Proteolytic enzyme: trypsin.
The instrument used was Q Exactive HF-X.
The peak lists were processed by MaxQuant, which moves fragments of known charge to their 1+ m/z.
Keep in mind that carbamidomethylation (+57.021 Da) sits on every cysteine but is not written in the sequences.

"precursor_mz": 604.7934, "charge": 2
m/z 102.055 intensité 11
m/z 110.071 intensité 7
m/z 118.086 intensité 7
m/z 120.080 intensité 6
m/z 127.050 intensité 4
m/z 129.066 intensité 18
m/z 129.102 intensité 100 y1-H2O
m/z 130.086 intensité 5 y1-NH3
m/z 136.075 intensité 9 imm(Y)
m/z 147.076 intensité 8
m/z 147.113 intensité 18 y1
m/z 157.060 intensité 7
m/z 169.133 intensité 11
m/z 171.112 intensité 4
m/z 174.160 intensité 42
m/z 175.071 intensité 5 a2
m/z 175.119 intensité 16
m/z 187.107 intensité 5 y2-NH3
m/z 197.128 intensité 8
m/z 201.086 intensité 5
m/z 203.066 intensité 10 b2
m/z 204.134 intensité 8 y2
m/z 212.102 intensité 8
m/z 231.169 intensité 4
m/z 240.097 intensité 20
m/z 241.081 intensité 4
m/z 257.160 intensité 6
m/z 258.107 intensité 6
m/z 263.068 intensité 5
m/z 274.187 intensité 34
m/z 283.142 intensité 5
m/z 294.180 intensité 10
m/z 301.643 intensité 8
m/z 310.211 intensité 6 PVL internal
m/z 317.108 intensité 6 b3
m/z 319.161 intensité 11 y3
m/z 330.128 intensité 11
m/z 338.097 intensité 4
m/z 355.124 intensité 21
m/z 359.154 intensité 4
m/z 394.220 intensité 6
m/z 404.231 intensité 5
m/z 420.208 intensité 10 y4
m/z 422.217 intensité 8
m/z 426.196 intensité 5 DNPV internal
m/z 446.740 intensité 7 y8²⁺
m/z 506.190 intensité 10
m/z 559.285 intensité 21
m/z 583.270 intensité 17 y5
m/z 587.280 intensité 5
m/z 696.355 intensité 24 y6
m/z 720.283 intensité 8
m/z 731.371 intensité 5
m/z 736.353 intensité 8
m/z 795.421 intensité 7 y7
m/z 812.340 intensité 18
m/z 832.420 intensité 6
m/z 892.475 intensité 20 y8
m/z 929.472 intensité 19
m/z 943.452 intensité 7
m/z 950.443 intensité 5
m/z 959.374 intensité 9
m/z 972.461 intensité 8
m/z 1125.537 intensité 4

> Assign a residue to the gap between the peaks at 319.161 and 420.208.
The gap equals 101.047 and corresponds to threonine (T), which has a residue mass of 101.048.

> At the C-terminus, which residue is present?
Lysine, written K.

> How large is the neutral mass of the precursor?
Using (m/z − 1.00728) × 2, the mass is 1207.572 Da.

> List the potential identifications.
{"SDNPVLYTN[Deamidated]GK": "99%"}

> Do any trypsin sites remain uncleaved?
No missed sites.